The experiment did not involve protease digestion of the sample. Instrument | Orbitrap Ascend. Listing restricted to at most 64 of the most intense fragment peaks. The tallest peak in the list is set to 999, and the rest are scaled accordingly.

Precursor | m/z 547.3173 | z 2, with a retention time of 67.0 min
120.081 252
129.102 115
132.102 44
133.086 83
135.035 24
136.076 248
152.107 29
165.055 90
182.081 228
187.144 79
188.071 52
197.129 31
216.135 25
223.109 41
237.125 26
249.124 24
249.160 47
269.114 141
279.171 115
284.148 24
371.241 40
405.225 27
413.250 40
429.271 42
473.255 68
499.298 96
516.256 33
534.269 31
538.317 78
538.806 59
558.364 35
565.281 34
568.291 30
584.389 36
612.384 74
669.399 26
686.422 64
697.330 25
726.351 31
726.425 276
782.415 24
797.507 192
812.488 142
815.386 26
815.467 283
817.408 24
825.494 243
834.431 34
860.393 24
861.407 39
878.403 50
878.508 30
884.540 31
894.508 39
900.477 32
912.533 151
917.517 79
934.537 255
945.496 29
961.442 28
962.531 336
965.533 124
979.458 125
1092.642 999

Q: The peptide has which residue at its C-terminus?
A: Leucine or isoleucine [L/I].

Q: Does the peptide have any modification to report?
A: None.

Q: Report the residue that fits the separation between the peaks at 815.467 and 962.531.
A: Spacing 147.064 -> phenylalanine (F), residue mass 147.068.

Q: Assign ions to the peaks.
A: imm(F) at 120.08, y1+ at 132.10, b2+ at 216.14, y2+ at 279.17, b8-NH3++ at 473.26, parent-H2O++ at 538.32, parent-NH3++ at 538.81, b5+ at 558.36, b6-NH3+ at 669.40, b6+ at 686.42, b7+ at 815.47, y7+ at 878.51, a8+ at 934.54, b8+ at 962.53, y8+ at 965.53

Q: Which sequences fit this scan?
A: KSKTLQEFL
ID confidence: very strong, 99%
Another precursor seems to contribute: RTIQLNVSY (2+, m/z 547.30): y1+ at 182.08, y2+ at 269.11, b3+ at 371.24, b4+ at 499.30, b5+ at 612.38, b6+ at 726.43, b7+ at 825.49, b8+ at 912.53